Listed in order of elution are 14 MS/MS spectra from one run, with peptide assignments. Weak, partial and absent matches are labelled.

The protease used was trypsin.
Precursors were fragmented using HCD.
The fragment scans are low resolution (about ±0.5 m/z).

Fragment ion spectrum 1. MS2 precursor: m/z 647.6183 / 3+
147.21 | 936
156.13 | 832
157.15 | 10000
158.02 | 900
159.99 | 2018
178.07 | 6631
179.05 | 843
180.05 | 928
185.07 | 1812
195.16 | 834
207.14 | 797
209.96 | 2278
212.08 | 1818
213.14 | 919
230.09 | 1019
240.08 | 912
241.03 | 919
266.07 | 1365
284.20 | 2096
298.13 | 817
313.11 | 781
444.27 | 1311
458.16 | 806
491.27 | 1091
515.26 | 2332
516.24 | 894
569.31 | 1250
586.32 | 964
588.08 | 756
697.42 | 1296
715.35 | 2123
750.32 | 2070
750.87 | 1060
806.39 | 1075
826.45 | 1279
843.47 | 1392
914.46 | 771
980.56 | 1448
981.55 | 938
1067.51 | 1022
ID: AIQETDDTSHQEAAC[Carbamidomethyl]HK [near certain]
Monoisotopic mass: 1939.8330 Da
Peak labels: 147.21 -> y1, 284.20 -> y2, 444.27 -> y3, 515.26 -> y4, 586.32 -> y5, 715.35 -> y6, 843.47 -> y7, 980.56 -> y8, 1067.51 -> y9, 750.32 -> y13^2+, 185.07 -> b2, 313.11 -> b3, 569.31 -> y5-17, 697.42 -> y6-18, 826.45 -> y7-17, 157.15 -> a2, 516.24 -> y4 M+1, 981.55 -> y8 M+1

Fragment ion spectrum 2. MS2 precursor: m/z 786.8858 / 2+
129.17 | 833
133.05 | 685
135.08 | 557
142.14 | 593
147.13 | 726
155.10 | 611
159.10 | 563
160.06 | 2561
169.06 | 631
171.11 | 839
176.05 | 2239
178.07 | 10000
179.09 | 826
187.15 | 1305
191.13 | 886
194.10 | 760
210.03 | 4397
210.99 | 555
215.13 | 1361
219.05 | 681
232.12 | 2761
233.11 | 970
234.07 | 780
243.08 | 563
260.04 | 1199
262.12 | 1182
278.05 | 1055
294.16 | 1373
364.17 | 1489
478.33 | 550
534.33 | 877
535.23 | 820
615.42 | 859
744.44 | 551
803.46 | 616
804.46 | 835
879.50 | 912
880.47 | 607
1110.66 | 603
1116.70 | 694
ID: LTNQDEQEHALFK [very likely]
Monoisotopic mass: 1571.7580 Da
Peak labels: 147.13 -> y1, 294.16 -> y2, 478.33 -> y4, 615.42 -> y5, 744.44 -> y6, 1116.70 -> y9, 215.13 -> b2, 129.17 -> y1-18, 187.15 -> a2

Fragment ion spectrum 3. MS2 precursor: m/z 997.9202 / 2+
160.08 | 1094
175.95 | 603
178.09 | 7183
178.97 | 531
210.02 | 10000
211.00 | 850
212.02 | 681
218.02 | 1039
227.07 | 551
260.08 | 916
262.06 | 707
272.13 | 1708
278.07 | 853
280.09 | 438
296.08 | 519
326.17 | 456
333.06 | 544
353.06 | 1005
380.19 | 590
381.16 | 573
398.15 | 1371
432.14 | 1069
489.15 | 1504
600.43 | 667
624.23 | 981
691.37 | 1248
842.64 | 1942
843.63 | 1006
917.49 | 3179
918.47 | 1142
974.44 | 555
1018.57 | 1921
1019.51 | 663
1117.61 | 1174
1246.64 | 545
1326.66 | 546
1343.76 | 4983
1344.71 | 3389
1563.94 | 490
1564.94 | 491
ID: [Carbamidomethyl]-VDC[Carbamidomethyl]GYPEVTPEQC[Carbamidomethyl]NNR [likely]; VD[Carbamidomethyl]C[Carbamidomethyl]GYPEVTPEQC[Carbamidomethyl]NNR [long shot]
The fragments leave the site open.
Peak labels (top candidate): 691.37 -> y5, 917.49 -> y7, 1018.57 -> y8, 1117.61 -> y9, 1246.64 -> y10, 1343.76 -> y11, 1563.94 -> y13, 272.13 -> b2, 432.14 -> b3, 489.15 -> b4, 1326.66 -> y11-17, 624.23 -> a5 or y10^2+, 918.47 -> y7 M+1, 1019.51 -> y8 M+1, 1344.71 -> y11 M+1, 1564.94 -> y13 M+1

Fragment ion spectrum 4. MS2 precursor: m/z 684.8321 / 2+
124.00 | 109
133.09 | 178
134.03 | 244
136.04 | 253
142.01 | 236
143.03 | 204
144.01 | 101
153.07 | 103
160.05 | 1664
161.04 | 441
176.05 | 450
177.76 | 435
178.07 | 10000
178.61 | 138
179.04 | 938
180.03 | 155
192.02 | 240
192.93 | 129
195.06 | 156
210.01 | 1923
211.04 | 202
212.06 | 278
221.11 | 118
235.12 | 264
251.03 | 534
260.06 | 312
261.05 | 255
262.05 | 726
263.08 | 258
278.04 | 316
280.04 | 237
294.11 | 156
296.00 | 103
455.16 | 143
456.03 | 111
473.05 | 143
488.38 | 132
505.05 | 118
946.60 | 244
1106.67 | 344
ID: YVC[Carbamidomethyl]SQQDILSR [likely]
Peak labels: 262.05 -> y2, 488.38 -> y4, 946.60 -> y8, 1106.67 -> y9, 235.12 -> a2

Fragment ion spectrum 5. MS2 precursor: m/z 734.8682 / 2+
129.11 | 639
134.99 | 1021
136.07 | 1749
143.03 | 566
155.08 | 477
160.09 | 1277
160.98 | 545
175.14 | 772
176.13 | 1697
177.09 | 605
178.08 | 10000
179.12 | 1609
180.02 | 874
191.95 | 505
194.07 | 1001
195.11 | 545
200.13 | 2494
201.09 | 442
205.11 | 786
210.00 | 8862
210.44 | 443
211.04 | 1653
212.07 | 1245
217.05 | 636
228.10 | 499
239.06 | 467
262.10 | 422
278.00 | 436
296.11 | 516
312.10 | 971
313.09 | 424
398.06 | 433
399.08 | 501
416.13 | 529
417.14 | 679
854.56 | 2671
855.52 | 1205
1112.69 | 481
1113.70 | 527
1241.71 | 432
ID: GGLEEEPESVGPLR [toss-up]
Peak labels: 175.14 -> y1, 854.56 -> y8, 1112.69 -> y10, 1241.71 -> y11, 228.10 -> b3, 210.00 -> b3-18, 200.13 -> a3, 855.52 -> y8 M+1

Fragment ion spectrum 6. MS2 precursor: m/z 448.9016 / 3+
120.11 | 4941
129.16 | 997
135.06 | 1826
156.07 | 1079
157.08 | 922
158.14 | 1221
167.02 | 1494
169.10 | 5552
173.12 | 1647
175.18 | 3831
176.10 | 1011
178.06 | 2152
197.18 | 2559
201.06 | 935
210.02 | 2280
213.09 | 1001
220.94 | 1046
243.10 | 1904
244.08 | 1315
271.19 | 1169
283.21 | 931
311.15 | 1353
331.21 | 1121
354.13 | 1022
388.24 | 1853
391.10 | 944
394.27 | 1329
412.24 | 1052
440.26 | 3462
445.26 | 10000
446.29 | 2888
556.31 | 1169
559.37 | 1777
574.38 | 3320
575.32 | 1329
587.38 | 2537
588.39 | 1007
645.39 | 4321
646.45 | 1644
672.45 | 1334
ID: PVGGEFLAEGGGVR [near certain]
Monoisotopic mass: 1343.6834 Da
Peak labels: 175.18 -> y1, 331.21 -> y3, 388.24 -> y4, 445.26 -> y5, 574.38 -> y6, 645.39 -> y7, 197.18 -> b2, 311.15 -> b4, 440.26 -> b5, 587.38 -> b6, 158.14 -> y1-17, 556.31 -> y6-18, 169.10 -> a2, 283.21 -> a4, 412.24 -> a5, 559.37 -> a6, 120.11 -> F immonium, 446.29 -> y5 M+1, 575.32 -> y6 M+1, 588.39 -> b6 M+1, 646.45 -> y7 M+1

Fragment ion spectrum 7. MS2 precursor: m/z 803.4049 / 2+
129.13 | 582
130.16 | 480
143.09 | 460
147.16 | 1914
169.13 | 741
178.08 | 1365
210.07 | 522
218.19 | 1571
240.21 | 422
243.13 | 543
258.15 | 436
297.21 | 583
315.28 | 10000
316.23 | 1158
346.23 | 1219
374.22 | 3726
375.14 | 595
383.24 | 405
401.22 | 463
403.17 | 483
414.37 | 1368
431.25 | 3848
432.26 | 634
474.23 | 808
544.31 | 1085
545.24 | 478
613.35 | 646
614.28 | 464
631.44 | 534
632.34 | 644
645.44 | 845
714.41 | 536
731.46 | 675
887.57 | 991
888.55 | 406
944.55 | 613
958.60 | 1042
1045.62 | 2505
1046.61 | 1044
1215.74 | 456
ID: QYVGLSANQC[Carbamidomethyl]AVPAK [near certain]
Monoisotopic mass: 1604.7981 Da
Peak labels: 147.16 -> y1, 218.19 -> y2, 315.28 -> y3, 414.37 -> y4, 645.44 -> y6, 887.57 -> y8, 958.60 -> y9, 1045.62 -> y10, 1215.74 -> y12, 129.13 -> y1-18, 297.21 -> y3-18, 374.22 -> b3-17, 431.25 -> b4-17, 544.31 -> b5-17, 631.44 -> b6-17, 944.55 -> b9-17, 375.14 -> b3-17 M+1, 432.26 -> b4-17 M+1, 545.24 -> b5-17 M+1, 888.55 -> y8 M+1, 1046.61 -> y10 M+1

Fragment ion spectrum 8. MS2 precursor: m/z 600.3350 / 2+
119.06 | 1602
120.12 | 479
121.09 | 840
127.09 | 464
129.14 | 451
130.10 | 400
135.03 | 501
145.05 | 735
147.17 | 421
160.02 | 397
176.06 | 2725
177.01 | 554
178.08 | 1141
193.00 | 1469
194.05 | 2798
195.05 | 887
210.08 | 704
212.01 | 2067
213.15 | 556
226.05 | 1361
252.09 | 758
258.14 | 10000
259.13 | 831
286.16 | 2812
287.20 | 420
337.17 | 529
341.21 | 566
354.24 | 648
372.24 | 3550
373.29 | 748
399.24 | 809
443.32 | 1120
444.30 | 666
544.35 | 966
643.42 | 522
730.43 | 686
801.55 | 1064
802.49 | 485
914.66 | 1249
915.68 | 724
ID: [Carbamidomethyl]-DLLASVTAPQK [toss-up]; D[Carbamidomethyl]LLASVTAPQK [long shot]
The fragments leave the site open.
Peak labels (top candidate): 147.17 -> y1, 372.24 -> y3, 443.32 -> y4, 544.35 -> y5, 643.42 -> y6, 730.43 -> y7, 801.55 -> y8, 914.66 -> y9, 286.16 -> b2, 399.24 -> b3, 129.14 -> y1-18, 354.24 -> y3-18, 145.05 -> a1, 258.14 -> a2, 373.29 -> y3 M+1, 802.49 -> y8 M+1, 915.68 -> y9 M+1

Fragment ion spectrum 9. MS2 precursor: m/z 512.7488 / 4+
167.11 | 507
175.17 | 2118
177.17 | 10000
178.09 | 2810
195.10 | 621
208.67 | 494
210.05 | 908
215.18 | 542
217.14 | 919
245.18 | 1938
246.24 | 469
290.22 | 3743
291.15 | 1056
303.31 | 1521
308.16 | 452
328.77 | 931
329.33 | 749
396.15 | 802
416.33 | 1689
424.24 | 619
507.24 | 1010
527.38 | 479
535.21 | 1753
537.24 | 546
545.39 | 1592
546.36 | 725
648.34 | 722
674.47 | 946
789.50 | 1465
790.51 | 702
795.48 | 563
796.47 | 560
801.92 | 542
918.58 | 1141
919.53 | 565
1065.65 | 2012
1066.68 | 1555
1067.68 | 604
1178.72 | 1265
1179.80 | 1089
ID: [Carbamidomethyl]-FIEGGDGHLFEDEEIKR [long shot]; FIEGGDGH[Carbamidomethyl]LFEDEEIKR [long shot]; FIEGGD[Carbamidomethyl]GHLFEDEEIKR [long shot]; FIE[Carbamidomethyl]GGDGHLFEDEEIKR [long shot]
The fragments leave the site open.
Peak labels (top candidate): 175.17 -> y1, 303.31 -> y2, 416.33 -> y3, 208.67 -> y3^2+, 545.39 -> y4, 674.47 -> y5, 789.50 -> y6, 918.58 -> y7, 1065.65 -> y8, 1178.72 -> y9, 527.38 -> y4-18, 177.17 -> a1, 290.22 -> a2, 648.34 -> a6, 546.36 -> y4 M+1, 790.51 -> y6 M+1, 919.53 -> y7 M+1, 1066.68 -> y8 M+1, 1179.80 -> y9 M+1

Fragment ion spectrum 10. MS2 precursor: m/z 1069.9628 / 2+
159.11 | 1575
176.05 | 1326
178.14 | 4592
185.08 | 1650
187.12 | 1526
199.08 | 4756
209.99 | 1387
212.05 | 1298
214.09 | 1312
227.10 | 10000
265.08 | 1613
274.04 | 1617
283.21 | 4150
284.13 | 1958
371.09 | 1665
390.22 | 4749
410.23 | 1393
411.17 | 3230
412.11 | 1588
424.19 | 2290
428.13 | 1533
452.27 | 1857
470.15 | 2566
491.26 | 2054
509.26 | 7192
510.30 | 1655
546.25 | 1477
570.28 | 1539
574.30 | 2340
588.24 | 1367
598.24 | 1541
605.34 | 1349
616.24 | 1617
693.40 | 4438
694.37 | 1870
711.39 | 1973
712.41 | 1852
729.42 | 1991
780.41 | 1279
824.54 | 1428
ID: EGDSVQLLC[Carbamidomethyl]QGDGSPSPEYT [very likely]
Monoisotopic mass: 2137.9110 Da
Peak labels: 283.21 -> y2, 509.26 -> y4, 693.40 -> y6, 780.41 -> y7, 187.12 -> b2, 616.24 -> b6, 729.42 -> b7, 491.26 -> y4-18, 371.09 -> b4-18, 470.15 -> b5-18, 598.24 -> b6-18, 711.39 -> b7-18, 824.54 -> b8-18, 159.11 -> a2, 588.24 -> a6, 510.30 -> y4 M+1, 694.37 -> y6 M+1

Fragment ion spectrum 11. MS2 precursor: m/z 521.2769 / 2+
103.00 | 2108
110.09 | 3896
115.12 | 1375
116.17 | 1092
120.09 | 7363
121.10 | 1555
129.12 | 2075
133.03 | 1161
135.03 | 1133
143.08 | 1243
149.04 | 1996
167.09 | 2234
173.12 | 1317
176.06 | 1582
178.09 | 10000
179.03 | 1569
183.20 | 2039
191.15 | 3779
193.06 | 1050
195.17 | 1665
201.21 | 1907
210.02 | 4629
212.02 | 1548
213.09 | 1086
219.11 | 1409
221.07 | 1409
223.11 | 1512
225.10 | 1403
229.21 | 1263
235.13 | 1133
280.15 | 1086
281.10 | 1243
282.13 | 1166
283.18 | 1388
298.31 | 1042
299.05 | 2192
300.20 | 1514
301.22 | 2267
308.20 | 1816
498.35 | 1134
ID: LDIDSPPITA [likely]
Peak labels: 191.15 -> y2, 498.35 -> y5, 229.21 -> b2, 201.21 -> a2

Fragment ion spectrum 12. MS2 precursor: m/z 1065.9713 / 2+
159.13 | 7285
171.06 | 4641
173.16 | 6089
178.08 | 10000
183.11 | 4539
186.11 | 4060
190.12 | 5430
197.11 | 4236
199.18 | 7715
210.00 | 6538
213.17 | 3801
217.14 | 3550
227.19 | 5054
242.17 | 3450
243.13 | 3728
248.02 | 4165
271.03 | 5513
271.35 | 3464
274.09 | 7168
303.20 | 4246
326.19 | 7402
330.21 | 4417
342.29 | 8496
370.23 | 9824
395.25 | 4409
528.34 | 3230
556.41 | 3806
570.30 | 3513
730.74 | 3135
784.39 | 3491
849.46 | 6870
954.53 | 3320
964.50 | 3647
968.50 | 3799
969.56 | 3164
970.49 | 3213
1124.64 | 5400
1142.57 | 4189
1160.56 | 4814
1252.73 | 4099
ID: GAGLAWGVHDC[Carbamidomethyl]QSC[Carbamidomethyl]SELLGN [very likely]
Monoisotopic mass: 2129.9259 Da
Peak labels: 190.12 -> y2, 303.20 -> y3, 186.11 -> b3, 370.23 -> b5, 556.41 -> b6, 849.46 -> b9, 964.50 -> b10, 1124.64 -> b11, 1252.73 -> b12, 342.29 -> a5, 528.34 -> a6 or y5-17, 159.13 -> W immonium

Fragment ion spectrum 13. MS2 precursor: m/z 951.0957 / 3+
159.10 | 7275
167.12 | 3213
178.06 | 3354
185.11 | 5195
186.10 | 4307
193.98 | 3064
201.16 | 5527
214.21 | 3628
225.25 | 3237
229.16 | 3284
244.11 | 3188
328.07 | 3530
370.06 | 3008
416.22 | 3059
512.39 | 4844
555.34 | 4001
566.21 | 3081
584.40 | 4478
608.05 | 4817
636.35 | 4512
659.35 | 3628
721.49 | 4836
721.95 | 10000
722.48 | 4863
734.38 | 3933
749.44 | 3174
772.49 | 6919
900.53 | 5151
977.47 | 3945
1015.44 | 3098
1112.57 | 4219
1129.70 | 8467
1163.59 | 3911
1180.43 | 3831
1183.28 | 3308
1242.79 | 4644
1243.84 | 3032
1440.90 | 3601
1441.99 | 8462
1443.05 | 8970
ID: DPEGLFLQDNIVAEFSVDENGHM[Oxidation]SAT [very likely]
Monoisotopic mass: 2850.2654 Da
Peak labels: 977.47 -> y9, 1163.59 -> y11, 512.39 -> b5, 659.35 -> b6, 772.49 -> b7, 900.53 -> b8, 1015.44 -> b9, 1129.70 -> b10, 1242.79 -> b11, 1112.57 -> b10-17, 185.11 -> a2, 1243.84 -> b11 M+1

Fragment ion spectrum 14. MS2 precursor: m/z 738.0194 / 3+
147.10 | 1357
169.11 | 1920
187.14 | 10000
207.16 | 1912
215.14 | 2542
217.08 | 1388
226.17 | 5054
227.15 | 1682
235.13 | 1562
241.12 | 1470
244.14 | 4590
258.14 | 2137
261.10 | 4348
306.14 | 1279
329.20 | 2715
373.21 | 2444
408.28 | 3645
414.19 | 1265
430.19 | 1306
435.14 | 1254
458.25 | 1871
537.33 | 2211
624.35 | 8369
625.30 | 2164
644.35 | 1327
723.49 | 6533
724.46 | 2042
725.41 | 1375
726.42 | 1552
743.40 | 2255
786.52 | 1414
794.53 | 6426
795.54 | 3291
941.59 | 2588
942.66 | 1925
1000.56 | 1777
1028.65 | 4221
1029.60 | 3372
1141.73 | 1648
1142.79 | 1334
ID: DVNEEGVQEALSFAVSEFNK [near certain]
Monoisotopic mass: 2211.0332 Da
Peak labels: 147.10 -> y1, 261.10 -> y2, 408.28 -> y3, 537.33 -> y4, 624.35 -> y5, 723.49 -> y6, 794.53 -> y7, 941.59 -> y8, 1028.65 -> y9, 1141.73 -> y10, 215.14 -> b2, 329.20 -> b3, 458.25 -> b4, 644.35 -> b6, 743.40 -> b7, 1000.56 -> b9, 244.14 -> y2-17, 187.14 -> a2, 726.42 -> y13-18^2+ or b7-17, 625.30 -> y5 M+1, 724.46 -> y6 M+1, 795.54 -> y7 M+1, 1029.60 -> y9 M+1, 1142.79 -> y10 M+1